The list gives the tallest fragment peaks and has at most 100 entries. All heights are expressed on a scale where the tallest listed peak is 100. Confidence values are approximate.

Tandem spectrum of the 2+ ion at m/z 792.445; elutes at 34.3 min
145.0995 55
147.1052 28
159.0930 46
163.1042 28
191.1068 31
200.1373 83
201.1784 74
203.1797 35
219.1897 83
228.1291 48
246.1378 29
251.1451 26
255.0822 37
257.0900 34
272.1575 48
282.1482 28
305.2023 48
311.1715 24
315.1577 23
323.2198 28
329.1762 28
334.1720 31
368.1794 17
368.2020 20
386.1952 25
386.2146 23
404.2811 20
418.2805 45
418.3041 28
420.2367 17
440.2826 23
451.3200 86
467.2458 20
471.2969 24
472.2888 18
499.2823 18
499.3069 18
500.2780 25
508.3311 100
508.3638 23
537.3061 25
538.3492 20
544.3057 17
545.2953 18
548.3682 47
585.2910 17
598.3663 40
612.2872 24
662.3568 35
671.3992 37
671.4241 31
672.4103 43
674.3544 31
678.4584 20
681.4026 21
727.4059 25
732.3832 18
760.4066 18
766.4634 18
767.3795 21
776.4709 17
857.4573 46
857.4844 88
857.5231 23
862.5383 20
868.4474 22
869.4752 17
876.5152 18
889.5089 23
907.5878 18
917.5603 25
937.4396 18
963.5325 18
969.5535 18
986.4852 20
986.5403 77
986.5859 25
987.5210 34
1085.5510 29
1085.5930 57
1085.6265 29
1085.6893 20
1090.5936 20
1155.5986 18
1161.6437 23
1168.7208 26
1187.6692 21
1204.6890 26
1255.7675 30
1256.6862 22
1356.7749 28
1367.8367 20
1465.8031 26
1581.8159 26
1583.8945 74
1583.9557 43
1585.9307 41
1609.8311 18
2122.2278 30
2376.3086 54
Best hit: NITGLVEWYGK(itraq8) 99%
PTMs: an iTRAQ 8-plex tag on K11
Elemental formula: C67[13C]7H114N17[15N]O20
Explained intensity: 23%
Bond coverage: 7 of 10
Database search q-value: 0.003
Order not fixed by the main ion series: N1-T3, G4-L5
Ions assigned:
m/z 508.3311: y2
m/z 857.4844: y4
m/z 451.3200: y1
m/z 200.1373: a2
m/z 986.5403: y5
m/z 1085.5930: y6
m/z 159.0930: immonium W
m/z 598.3663: b6
m/z 671.3992: y3
m/z 329.1762: b3
m/z 727.4059: b7
m/z 471.2969: a5
m/z 311.1715: b3-18
m/z 499.2823: b5

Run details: The sample originates from Arachis hypogaea. Digestion enzyme: trypsin. The instrument used was TripleTOF 5600.